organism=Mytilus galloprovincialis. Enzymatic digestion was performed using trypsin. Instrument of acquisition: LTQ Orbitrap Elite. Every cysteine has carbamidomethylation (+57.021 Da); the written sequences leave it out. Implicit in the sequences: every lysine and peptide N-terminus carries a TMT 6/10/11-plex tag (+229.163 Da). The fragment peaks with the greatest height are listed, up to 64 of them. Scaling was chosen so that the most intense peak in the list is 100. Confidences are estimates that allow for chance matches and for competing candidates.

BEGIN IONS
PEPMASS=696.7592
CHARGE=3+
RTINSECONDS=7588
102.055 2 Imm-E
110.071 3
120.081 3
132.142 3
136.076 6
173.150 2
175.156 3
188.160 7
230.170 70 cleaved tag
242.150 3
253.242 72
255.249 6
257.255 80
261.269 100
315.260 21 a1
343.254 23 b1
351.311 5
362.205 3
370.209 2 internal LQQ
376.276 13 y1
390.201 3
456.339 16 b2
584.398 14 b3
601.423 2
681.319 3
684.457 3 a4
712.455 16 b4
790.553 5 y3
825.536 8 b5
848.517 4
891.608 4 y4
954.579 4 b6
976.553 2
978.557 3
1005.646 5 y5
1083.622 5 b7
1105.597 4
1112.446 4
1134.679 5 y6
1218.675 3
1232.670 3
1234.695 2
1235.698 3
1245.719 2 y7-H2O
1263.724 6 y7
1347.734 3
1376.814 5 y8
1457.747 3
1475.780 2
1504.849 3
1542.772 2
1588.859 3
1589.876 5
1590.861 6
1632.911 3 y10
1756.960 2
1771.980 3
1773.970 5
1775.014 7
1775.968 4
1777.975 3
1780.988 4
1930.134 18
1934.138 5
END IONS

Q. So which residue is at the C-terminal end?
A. Lysine (K).

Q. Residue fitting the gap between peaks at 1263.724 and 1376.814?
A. A gap of 113.090 fits leucine or isoleucine (L/I), residue mass 113.084.

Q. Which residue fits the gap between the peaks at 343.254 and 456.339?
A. Gap of 113.085 observed, consistent with residue mass 113.084 for leucine or isoleucine (L/I).

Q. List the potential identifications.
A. ILQQLEENTGKK
Match confidence: very strong, 99%